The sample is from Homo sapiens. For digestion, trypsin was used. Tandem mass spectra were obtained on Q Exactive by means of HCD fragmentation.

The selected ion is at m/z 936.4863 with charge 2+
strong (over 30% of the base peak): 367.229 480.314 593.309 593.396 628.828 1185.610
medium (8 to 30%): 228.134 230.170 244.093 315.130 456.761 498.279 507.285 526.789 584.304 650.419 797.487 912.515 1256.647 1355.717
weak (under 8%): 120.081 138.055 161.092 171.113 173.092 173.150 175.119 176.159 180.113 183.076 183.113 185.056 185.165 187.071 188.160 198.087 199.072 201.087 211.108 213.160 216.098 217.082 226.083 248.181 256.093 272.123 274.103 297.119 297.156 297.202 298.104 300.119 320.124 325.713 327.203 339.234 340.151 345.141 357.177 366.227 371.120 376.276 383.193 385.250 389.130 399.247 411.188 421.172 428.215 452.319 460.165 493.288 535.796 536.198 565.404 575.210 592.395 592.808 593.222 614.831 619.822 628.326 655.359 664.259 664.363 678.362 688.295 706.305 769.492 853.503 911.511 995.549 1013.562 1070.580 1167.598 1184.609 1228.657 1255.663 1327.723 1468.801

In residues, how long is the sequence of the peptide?
Length: 16 residues.

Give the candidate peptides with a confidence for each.
[TMT6plex]-HILGFDTGDAVLNEAA, 99%

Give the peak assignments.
[(120.081, "immonium F"), (161.092, "y2"), (171.113, "internal LG"), (173.092, "internal EA-CO"), (183.076, "internal EA-H2O"), (185.165, "internal VL-CO"), (187.071, "internal DA"), (199.072, "internal DT-H2O"), (201.087, "internal EA"), (213.160, "internal VL"), (216.098, "internal NE-CO"), (217.082, "internal DT"), (226.083, "internal NE-H2O"), (228.134, "internal LN"), (230.170, "tag ion"), (244.093, "internal NE"), (256.093, "internal DTG-H2O"), (272.123, "y3-H2O"), (274.103, "internal DTG"), (297.119, "internal NEA-H2O"), (315.130, "internal NEA"), (320.124, "internal GFD"), (327.203, "internal VLN"), (339.234, "a1"), (345.141, "internal TGDA"), (357.177, "internal LNE"), (367.229, "b1"), (389.130, "internal DTGD"), (421.172, "internal GFDT"), (428.215, "internal LNEA"), (452.319, "a2"), (480.314, "b2"), (526.789, "b8-H2O++"), (535.796, "b8++"), (565.404, "a3"), (584.304, "b9-H2O++"), (593.309, "b9++"), (593.396, "b3"), (619.822, "b10-H2O++"), (628.828, "b10++"), (650.419, "b4"), (678.362, "b11++"), (769.492, "a5"), (797.487, "b5"), (912.515, "b6"), (995.549, "b7-H2O"), (1013.562, "b7"), (1070.580, "b8"), (1167.598, "b9-H2O"), (1185.610, "b9"), (1228.657, "a10"), (1256.647, "b10"), (1327.723, "a11"), (1355.717, "b11"), (1468.801, "b12")]

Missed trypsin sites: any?
None present.

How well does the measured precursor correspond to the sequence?
Expected m/z 936.4887; deviation -2.5 ppm.